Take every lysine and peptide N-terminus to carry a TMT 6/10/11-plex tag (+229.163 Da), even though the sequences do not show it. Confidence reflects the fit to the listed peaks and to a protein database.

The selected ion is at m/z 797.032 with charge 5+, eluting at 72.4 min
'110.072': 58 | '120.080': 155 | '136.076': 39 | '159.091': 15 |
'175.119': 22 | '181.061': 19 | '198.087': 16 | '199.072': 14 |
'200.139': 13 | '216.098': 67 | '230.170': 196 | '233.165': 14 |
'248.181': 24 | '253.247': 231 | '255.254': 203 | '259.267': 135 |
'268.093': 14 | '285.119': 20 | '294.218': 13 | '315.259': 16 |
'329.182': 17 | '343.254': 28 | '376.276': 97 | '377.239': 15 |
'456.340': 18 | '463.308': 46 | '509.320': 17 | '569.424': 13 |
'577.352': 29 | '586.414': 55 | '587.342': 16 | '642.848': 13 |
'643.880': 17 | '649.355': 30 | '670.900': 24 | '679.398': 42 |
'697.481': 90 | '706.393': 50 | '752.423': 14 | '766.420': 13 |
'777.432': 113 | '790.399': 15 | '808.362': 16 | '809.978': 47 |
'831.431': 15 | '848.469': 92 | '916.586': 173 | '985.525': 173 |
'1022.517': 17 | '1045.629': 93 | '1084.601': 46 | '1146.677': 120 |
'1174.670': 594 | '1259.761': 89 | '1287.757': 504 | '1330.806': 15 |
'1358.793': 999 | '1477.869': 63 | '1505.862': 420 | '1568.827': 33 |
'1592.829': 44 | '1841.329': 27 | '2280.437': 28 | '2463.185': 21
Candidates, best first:
1. KLTDEEIAFISQSATNYTNLAQVHAAENSK [almost certain]
PTMs: only the fixed ones
Bond coverage: 16 of 29
Organism: Pisum sativum
Measured neutral mass: 3980.124 Da
Order not shown by the fragments: L2-D4, S11-Q22
Fragment assignments: H immonium = 110.072; F immonium = 120.080; Y immonium = 136.076; internal-SQ-H2O = 198.087; internal-SQ = 216.098; whole tag = 230.170; b1++ = 294.218; y7+++ = 329.182; y1 = 376.276; y2 = 463.308; y3 = 577.352; b8-H2O++ = 670.900; y4 = 706.393; y5 = 777.432; b10++ = 809.978; y6 = 848.469; b4 = 916.586; y7 = 985.525; y26+++ = 1022.517; b5 = 1045.629; y8 = 1084.601; a6 = 1146.677; b6 = 1174.670; a7 = 1259.761; b7 = 1287.757; a8 = 1330.806; b8 = 1358.793; a9 = 1477.869; b9 = 1505.862

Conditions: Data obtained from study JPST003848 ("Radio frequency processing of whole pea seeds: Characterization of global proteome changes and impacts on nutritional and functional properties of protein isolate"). The biological material was derived from Lathyrus oleraceus subsp. oleraceus. Sample conditions: material: seed protein isolate. The protease here was trypsin. The mass spectrometer was Q Exactive.